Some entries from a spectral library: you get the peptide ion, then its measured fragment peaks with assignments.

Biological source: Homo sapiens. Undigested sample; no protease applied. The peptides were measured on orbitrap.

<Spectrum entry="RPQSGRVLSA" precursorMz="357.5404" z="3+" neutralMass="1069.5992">
<moz>1069.60 1052.57 1010.55 981.56 963.55 953.56 946.52 940.53 936.54 922.53 913.50 905.50 894.52 889.52 876.51 869.49 866.53 841.50 781.44 764.41 763.43 753.45 715.40 696.14 689.39 682.37 602.36 591.85 573.31 500.28 485.31 468.28 456.77 448.27 425.26 400.23 390.73 370.73 339.66 332.69 296.68 254.16 243.16 208.64 195.11 191.61 177.09 159.08 157.11 147.11 132.10 130.09 129.10 120.08 115.09 113.07 112.09 110.07 101.07 90.06 87.04 86.10 84.08 84.04</moz>
<intensity>0.557 0.107 0.112 0.630 0.717 0.979 0.103 0.132 0.225 0.644 0.112 0.109 0.735 0.074 0.166 0.265 1.000 0.248 0.440 0.049 0.162 0.264 0.762 0.067 0.121 0.777 0.056 0.088 0.076 0.130 0.072 0.086 0.070 0.060 0.074 0.035 0.207 0.039 0.052 0.037 0.042 0.477 0.076 0.049 0.066 0.034 0.259 0.060 0.076 0.055 0.123 0.038 0.166 0.035 0.048 0.035 0.049 0.038 0.081 0.470 0.038 0.515 0.213 0.188</intensity>
<annotation>"" "" "" "b9" "b9-H2O" "a9" "" "" "" "" "" "" "b8" "" "b8-H2O" "" "a8" "" "b7" "b7-NH3" "b7-H2O" "a7" "" "" "y7" "b6" "y6" "" "" "" "" "" "" "" "" "y8-H2O++" "" "" "" "b6-H2O++" "" "b2" "" "" "" "b3++" "y2" "y2-H2O" "" "" "" "" "" "" "" "" "imm(R-NH3)" "" "imm(Q)" "y1" "" "imm(L/I)" "" "imm(Q-NH3)"</annotation>
</Spectrum>
Confidence: very high, 99%

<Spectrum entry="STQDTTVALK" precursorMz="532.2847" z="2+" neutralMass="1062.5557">
<moz>875.48 867.46 858.45 838.39 767.36 747.43 715.90 673.89 632.40 610.20 609.85 592.64 545.77 537.12 524.26 523.78 515.32 514.25 505.71 505.27 494.14 473.82 468.67 453.64 453.11 438.24 434.23 430.30 429.24 419.10 417.30 417.13 411.15 406.12 402.24 399.19 397.28 360.49 331.23 289.05 285.16 279.13 260.20 200.14 189.09 188.07 183.11 173.13 171.15 171.08 161.09 147.11 142.09 136.08 130.09 129.10 116.07 110.07 101.07 87.04 86.10 84.08 84.05 74.06</moz>
<intensity>0.467 0.525 0.251 0.159 0.119 1.000 0.082 0.091 0.143 0.089 0.081 0.097 0.080 0.073 0.143 0.087 0.071 0.104 0.089 0.079 0.077 0.082 0.074 0.111 0.090 0.125 0.128 0.082 0.402 0.104 0.077 0.093 0.090 0.065 0.065 0.066 0.140 0.071 0.273 0.082 0.418 0.070 0.097 0.095 0.417 0.083 0.094 0.098 0.373 0.207 0.489 0.378 0.106 0.226 0.200 0.649 0.250 0.102 0.476 0.479 0.284 0.413 0.273 0.077</intensity>
<annotation>"y8" "" "y8-NH3" "" "" "y7" "" "" "y6" "" "" "" "" "" "" "" "" "" "" "" "" "" "" "" "" "y8++" "" "y4" "y8-H2O++" "" "" "" "" "" "" "" "" "" "y3" "" "" "" "y2" "" "b2" "" "" "" "" "b2-H2O" "a2" "y1" "" "" "y1-NH3" "y1-H2O" "" "" "imm(Q)" "" "imm(L/I)" "imm(K-NH3)" "imm(Q-NH3)" "imm(T)"</annotation>
</Spectrum>
Confidence: very high, 99%

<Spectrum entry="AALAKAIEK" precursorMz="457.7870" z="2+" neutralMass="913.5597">
<moz>1172.55 915.44 914.57 843.53 772.49 730.41 728.50 715.40 670.43 659.41 657.47 588.37 569.29 558.40 526.34 474.30 470.22 460.28 442.30 441.20 432.20 423.19 388.29 387.25 364.76 357.25 335.72 296.20 285.16 276.16 258.14 256.17 250.12 246.18 242.19 242.11 211.14 201.12 197.13 189.09 187.11 185.13 173.13 171.11 171.08 169.13 161.09 159.11 157.13 147.11 136.08 130.09 129.10 116.07 115.09 102.06 101.07 87.06 87.04 86.10 84.08 74.06 72.08 70.07</moz>
<intensity>0.059 0.230 0.760 0.295 0.591 0.205 0.184 0.488 0.065 0.311 0.083 0.117 0.057 0.171 0.043 0.048 0.058 0.078 0.350 0.042 0.115 0.082 0.040 0.053 0.035 0.048 0.054 0.046 0.268 0.035 0.047 0.113 0.214 0.049 0.031 0.102 0.035 0.201 0.052 0.093 0.144 0.035 1.000 0.037 0.069 0.032 0.110 0.424 0.060 0.232 0.112 0.127 0.370 0.071 0.217 0.049 0.057 0.040 0.091 0.447 0.175 0.053 0.165 0.129</intensity>
<annotation>"" "" "precursor" "y8" "y7" "" "" "" "" "y6" "" "y5" "" "" "b6" "" "" "y4" "" "" "" "" "" "" "" "" "" "" "" "y2" "y2-H2O" "b3" "" "" "" "" "" "" "" "" "" "" "" "" "" "" "" "" "" "y1" "" "y1-NH3" "y1-H2O" "" "a2" "imm(E)" "" "" "" "imm(L/I)" "imm(K-NH3)" "" "" ""</annotation>
</Spectrum>
Confidence: very high, 99%